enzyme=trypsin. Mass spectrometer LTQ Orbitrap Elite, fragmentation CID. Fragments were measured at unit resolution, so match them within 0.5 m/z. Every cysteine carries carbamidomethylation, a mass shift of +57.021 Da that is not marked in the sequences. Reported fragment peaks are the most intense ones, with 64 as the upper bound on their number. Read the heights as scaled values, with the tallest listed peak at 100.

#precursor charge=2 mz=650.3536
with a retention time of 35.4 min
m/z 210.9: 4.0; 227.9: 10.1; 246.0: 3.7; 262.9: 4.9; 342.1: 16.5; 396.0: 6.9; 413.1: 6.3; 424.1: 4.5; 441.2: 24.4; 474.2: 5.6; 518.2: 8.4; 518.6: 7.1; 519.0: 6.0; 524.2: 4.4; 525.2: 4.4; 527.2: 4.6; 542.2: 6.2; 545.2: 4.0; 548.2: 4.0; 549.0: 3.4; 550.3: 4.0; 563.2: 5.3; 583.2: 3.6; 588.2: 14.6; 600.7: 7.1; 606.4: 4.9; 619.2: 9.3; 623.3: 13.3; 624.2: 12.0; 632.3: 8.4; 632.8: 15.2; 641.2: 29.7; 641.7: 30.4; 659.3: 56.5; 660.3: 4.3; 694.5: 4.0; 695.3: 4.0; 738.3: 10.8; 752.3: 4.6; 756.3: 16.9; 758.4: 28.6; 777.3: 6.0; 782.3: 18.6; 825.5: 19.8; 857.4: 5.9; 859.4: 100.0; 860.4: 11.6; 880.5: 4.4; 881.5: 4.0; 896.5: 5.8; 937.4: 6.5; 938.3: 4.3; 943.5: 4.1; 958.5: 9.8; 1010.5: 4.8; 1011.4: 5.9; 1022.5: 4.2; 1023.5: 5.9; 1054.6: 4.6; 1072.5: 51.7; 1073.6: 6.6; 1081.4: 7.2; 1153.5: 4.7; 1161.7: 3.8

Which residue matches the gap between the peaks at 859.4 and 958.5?
The observed gap, 99.1, agrees with the residue mass of valine (V), 99.1.

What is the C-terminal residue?
Arginine, written R.

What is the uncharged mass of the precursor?
Neutral mass = 2 × (m/z − 1.00728) = 1298.693 Da.

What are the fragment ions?
b2-NH3 (210.9) | b2 (227.9) | y2 (246.0) | b3 (342.1) | a4 (413.1) | b4-NH3 (424.1) | b4 (441.2) | y4 (474.2) | b5-H2O (524.2) | b5 (542.2) | y5 (588.2) | b6-H2O (623.3) | precursor-H2O²⁺ (641.7) | y6 (659.3) | y6 isotope (660.3) | b7-H2O (694.5) | y7 (758.4) | y8 (859.4) | y8 isotope (860.4) | y9 (958.5) | y10 (1072.5) | y10 isotope (1073.6)

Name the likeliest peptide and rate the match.
VQNVTVANDLAR, probability 99%

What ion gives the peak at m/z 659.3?
Ion: y6. m/z: 659.3. Corresponds to the last 6 residues (ANDLAR), charge 1+.

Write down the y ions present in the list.
y2, y4, y5, y6, y7, y8, y9 and y10.